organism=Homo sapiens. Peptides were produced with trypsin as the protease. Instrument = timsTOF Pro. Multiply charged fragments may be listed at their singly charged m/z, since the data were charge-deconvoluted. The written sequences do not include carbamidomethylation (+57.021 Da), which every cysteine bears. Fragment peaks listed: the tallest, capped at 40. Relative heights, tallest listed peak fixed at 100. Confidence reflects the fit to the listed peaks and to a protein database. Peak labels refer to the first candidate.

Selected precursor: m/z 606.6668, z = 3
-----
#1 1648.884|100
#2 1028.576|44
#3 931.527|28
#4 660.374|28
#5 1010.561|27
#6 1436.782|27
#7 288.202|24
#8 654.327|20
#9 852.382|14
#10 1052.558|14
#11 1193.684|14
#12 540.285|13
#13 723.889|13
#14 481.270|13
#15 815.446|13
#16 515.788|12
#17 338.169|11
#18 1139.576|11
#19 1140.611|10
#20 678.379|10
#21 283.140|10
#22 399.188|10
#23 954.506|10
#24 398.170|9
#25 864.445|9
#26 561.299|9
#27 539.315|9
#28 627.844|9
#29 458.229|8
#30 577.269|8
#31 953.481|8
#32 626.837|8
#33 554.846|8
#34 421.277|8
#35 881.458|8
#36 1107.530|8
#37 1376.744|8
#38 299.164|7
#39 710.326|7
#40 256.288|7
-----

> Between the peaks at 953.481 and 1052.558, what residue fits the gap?
The gap equals 99.077 and corresponds to valine (V), which has a residue mass of 99.068.

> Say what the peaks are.
288.202 -> y2 +IR; 540.285 -> y4 +HD; 654.327 -> y5 +N; 953.481 -> y8 +EGI; 1052.558 -> y9 +V; 1139.576 -> y10 +S; 626.837 -> y11++ +I; 1436.782 -> y13 +AI; 561.299 -> y10-H2O++; 815.446 -> y15-H2O++; 283.140 -> int. PNA

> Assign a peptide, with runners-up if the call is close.
1) GIPNAIISVEGINHDIR (almost certain, 99%)

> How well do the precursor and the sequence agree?
Computed m/z 606.6671, giving -0.5 ppm error.

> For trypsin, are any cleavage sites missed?
No.

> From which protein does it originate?
Inactive carboxypeptidase-like protein X2 (CPXM2, Q8N436), residues 655 to 671.

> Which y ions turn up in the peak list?
y2, y4, y5, y8, y9, y10, y11 and y13.